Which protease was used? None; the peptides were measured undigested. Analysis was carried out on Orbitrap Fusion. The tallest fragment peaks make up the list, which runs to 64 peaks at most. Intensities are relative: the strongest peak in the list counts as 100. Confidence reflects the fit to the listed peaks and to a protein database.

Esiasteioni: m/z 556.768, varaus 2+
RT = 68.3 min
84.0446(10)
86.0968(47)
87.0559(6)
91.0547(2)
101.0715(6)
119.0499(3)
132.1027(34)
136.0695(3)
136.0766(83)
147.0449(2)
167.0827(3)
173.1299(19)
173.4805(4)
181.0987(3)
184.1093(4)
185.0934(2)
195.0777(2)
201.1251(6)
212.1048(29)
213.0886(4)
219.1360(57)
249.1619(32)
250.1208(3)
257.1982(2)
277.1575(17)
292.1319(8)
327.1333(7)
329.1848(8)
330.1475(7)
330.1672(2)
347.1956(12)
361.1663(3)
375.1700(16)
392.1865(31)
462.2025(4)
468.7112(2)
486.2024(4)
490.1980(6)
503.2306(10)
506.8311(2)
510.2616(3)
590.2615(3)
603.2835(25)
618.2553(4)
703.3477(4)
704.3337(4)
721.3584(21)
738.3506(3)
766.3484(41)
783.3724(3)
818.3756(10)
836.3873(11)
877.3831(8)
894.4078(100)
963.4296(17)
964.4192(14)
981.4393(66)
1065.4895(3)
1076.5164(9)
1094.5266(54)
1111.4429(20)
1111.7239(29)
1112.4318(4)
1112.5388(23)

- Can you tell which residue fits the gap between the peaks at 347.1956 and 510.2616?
  The distance between the peaks is 163.0660, which fits the residue mass of tyrosine (Y), 163.0633.

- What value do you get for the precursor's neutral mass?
  Subtract 1.00728 from the m/z and multiply the result by 2: 1111.521 Da.

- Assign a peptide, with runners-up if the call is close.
  YLDPNYQSI - 0.99

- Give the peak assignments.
  84.0446 is Q-NH3 immonium; 86.0968 is L/I immonium; 87.0559 is N immonium; 101.0715 is Q immonium; 132.1027 is y(1); 136.0766 is Y immonium; 184.1093 is PN-CO internal; 185.0934 is DP-CO internal; 201.1251 is y(2)-H2O; 212.1048 is PN internal; 213.0886 is DP internal; 219.1360 is y(2); 249.1619 is a(2); 277.1575 is b(2); 292.1319 is YQ internal; 327.1333 is DPN internal; 329.1848 is y(3)-H2O; 330.1672 is y(3)-NH3; 347.1956 is y(3); 375.1700 is PNY internal; 392.1865 is b(3); 490.1980 is DPNY internal; 503.2306 is PNYQ internal; 510.2616 is y(4); 590.2615 is PNYQS internal; 603.2835 is b(5); 703.3477 is y(6)-H2O; 704.3337 is y(6)-NH3; 721.3584 is y(6); 738.3506 is a(6); 766.3484 is b(6); 818.3756 is y(7)-H2O; 836.3873 is y(7); 877.3831 is b(7)-NH3; 894.4078 is b(7); 963.4296 is b(8)-H2O; 964.4192 is b(8)-NH3; 981.4393 is b(8); 1112.5388 is p

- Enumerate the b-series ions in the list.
  b2, b3, b5, b6, b7 and b8.